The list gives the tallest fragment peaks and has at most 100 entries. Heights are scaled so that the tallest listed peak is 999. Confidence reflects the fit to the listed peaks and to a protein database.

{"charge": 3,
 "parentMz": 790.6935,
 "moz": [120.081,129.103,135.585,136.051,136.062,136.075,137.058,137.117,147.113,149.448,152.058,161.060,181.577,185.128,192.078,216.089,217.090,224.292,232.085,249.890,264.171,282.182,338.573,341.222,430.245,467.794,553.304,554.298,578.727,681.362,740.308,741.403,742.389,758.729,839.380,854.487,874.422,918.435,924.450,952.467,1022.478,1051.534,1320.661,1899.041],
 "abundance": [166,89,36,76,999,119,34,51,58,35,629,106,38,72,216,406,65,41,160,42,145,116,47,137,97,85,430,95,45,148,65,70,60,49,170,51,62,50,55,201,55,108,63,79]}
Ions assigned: 185.13 = y1; 264.17 = b2; 282.18 = y2; 430.25 = b4-H3PO4; 553.30 = y5; 554.30 = y5 13C; 681.36 = y6; 740.31 = b6; 741.40 = b7-H3PO4; 839.38 = b7; 854.49 = b8-H3PO4; 924.45 = y8; 952.47 = b8; 1051.53 = b9; 1320.66 = y12-H3PO4
Assignment: R(+10.01)PPS(+79.97)PDVIVLS(+79.97)DNEQPSSPR(+10.01) (confident, 99%)
Mods: a heavy SILAC label on R1, phosphorylation on S4, phosphorylation on S11 and a heavy SILAC label on R20
Elemental formula: C81[13C]12H154N20[15N]8O39P2
Monoisotopic mass: 2369.0569 Da
Mass error: +0.8 ppm
Bond coverage: 10 of 19
Precursor neutral mass: 2369.059 Da
Residues the ladder does not order: R1-P2, P3-D6, L10-D12, N13-E14, P16-S18

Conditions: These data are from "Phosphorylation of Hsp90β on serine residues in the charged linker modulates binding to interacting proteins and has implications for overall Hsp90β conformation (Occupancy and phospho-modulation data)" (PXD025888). Derived from Homo sapiens. Data acquired on Orbitrap Fusion.